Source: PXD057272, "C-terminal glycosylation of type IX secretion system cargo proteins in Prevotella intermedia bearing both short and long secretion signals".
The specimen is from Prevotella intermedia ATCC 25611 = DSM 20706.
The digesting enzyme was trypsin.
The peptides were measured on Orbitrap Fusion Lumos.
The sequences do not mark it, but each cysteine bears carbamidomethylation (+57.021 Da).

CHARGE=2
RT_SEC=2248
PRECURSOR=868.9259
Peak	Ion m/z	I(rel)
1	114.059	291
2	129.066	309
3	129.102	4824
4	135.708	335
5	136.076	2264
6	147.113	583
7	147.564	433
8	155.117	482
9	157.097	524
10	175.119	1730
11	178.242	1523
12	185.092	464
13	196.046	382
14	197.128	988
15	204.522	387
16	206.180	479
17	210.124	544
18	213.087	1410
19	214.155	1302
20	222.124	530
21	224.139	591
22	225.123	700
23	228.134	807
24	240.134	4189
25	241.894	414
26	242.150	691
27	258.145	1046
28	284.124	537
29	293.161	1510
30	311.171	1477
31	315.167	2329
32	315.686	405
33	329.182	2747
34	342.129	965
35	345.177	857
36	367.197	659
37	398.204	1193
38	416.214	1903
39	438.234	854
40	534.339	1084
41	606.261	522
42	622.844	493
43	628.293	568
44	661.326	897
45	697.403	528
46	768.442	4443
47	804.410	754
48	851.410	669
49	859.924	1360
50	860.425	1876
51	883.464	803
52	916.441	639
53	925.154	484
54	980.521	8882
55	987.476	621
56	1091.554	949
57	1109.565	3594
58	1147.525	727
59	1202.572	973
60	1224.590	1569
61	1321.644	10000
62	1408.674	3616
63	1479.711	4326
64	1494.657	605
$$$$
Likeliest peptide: EKASPDEPDAYFLVR (confidence 0.99)
Modifications: none
Molecular formula: C78H117N19O26
Monoisotopic mass: 1735.8417 Da
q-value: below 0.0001
Annotation:
1321.64	y11
980.52	y8
768.44	y6
1479.71	y13
240.13	b2-H2O
1408.67	y12
1109.57	y9
329.18	b3
136.08	imm Y
416.21	b4
860.43	precursor-H2O^2+ isotope
175.12	y1
1224.59	y10
311.17	b3-H2O
213.09	internal PD
859.92	precursor-H2O^2+
398.20	b4-H2O
534.34	y4
258.15	b2
342.13	internal PDE
1091.55	y9-H2O
661.33	y11^2+
883.46	y7
804.41	y14^2+
628.29	b6
284.12	internal PDA
697.40	y5
157.10	internal SP-CO
185.09	internal SP